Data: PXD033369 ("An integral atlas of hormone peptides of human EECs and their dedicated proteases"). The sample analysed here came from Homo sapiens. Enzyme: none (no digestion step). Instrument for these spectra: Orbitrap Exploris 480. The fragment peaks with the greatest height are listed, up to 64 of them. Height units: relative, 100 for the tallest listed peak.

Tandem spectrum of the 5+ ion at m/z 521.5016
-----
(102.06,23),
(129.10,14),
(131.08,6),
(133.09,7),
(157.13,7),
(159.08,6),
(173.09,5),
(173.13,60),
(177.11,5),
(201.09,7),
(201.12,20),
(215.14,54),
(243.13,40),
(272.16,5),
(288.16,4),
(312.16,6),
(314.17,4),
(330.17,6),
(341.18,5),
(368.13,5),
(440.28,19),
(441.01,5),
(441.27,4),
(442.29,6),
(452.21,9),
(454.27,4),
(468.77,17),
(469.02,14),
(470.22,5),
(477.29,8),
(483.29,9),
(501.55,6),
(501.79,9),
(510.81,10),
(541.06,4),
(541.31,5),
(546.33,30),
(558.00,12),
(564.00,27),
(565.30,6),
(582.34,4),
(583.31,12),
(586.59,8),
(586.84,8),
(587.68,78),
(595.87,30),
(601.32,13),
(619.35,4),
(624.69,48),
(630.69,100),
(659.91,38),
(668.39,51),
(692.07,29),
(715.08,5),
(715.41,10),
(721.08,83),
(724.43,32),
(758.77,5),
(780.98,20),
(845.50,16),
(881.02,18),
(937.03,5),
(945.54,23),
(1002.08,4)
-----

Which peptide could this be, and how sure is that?
LESLSAIEAELEKVAHQLQALRR-[-0.9840] (99%)

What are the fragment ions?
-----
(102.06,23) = immonium E,
(129.10,14) = n/a,
(131.08,6) = internal SA-CO,
(133.09,7) = n/a,
(157.13,7) = n/a,
(159.08,6) = internal SA,
(173.09,5) = internal EA-CO,
(173.13,60) = internal SL-CO,
(177.11,5) = n/a,
(201.09,7) = internal EA,
(201.12,20) = internal SL,
(215.14,54) = a2,
(243.13,40) = b2,
(272.16,5) = internal LSA,
(288.16,4) = internal SLS,
(312.16,6) = b3-H2O,
(314.17,4) = internal AIE,
(330.17,6) = b3,
(341.18,5) = n/a,
(368.13,5) = n/a,
(440.28,19) = y11+++,
(441.01,5) = n/a,
(441.27,4) = n/a,
(442.29,6) = y7++,
(452.21,9) = n/a,
(454.27,4) = n/a,
(468.77,17) = n/a,
(469.02,14) = n/a,
(470.22,5) = n/a,
(477.29,8) = n/a,
(483.29,9) = y12+++,
(501.55,6) = n/a,
(501.79,9) = n/a,
(510.81,10) = y8++,
(541.06,4) = n/a,
(541.31,5) = n/a,
(546.33,30) = y9++,
(558.00,12) = n/a,
(564.00,27) = y14+++,
(565.30,6) = n/a,
(582.34,4) = n/a,
(583.31,12) = b6-H2O,
(586.59,8) = n/a,
(586.84,8) = n/a,
(587.68,78) = y15+++,
(595.87,30) = y10++,
(601.32,13) = b6,
(619.35,4) = n/a,
(624.69,48) = n/a,
(630.69,100) = y16+++,
(659.91,38) = y11++,
(668.39,51) = y17+++,
(692.07,29) = y18+++,
(715.08,5) = n/a,
(715.41,10) = n/a,
(721.08,83) = y19+++,
(724.43,32) = y12++,
(758.77,5) = y20+++,
(780.98,20) = y13++,
(845.50,16) = y14++,
(881.02,18) = y15++,
(937.03,5) = y16-NH3++,
(945.54,23) = y16++,
(1002.08,4) = y17++
-----

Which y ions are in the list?
y7, y8, y9, y10, y11, y12, y13, y14, y15, y16, y17, y18, y19 and y20.

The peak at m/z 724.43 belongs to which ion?
Peak at m/z 724.43, assigned y12++: the last 12 residues (EKVAHQLQALRR), charge 2+.

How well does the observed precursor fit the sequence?
The calculated m/z comes out at 521.4984, for an error of +6.2 ppm.